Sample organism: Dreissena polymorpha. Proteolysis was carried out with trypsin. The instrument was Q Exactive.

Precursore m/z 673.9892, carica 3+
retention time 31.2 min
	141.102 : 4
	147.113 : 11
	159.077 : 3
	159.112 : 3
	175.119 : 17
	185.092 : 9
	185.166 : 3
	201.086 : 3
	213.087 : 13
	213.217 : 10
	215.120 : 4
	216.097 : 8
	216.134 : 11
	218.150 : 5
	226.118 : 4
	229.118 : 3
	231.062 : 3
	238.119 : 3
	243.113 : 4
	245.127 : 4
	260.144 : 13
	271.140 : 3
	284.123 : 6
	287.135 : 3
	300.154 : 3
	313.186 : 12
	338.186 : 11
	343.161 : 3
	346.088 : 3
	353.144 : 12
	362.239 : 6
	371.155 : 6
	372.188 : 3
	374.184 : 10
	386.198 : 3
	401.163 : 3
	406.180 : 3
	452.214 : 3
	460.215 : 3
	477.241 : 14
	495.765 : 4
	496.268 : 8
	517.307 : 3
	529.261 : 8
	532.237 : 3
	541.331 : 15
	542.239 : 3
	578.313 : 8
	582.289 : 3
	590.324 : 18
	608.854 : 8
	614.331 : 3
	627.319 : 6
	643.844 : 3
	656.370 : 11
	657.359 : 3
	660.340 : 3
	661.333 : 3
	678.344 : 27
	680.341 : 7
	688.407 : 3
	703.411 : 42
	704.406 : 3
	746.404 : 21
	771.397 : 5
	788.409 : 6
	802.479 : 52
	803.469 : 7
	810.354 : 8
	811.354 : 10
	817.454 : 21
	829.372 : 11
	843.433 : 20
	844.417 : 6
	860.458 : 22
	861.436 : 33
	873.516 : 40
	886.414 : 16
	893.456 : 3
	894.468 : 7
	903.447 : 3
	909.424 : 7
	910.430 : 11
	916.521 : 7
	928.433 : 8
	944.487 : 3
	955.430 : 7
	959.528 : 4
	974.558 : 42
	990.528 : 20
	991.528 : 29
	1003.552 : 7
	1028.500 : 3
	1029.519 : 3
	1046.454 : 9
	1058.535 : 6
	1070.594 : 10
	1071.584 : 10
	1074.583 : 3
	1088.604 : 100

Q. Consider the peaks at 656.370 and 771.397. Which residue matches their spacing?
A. The two peaks differ by 115.027; this matches aspartate (D), residue mass 115.027.

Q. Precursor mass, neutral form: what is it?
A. 2018.946 Da; that is (m/z − 1.00728) times 3.

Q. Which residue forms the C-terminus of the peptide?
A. Lysine, K.

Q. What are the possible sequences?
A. KVEAIDDDC(cam)LDAPSESKK
Assignment confidence: 99%

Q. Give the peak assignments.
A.
861.436,y(8)+
746.404,y(7)+
843.433,y(8)-H2O+
886.414,b(8)+
541.331,b(5)+
338.186,y(6)++
656.370,b(6)+
147.113,y(1)+
1046.454,b(9)+
578.313,y(5)+
928.433,b(17)-H2O++
844.417,y(8)-NH3+
362.239,y(3)+
771.397,b(7)+
657.359,y(6)-H2O+
386.198,b(7)++

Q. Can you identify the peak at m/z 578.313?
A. Assignment for m/z 578.313: y(5)+, i.e. the last 5 residues (SESKK), charge 1+.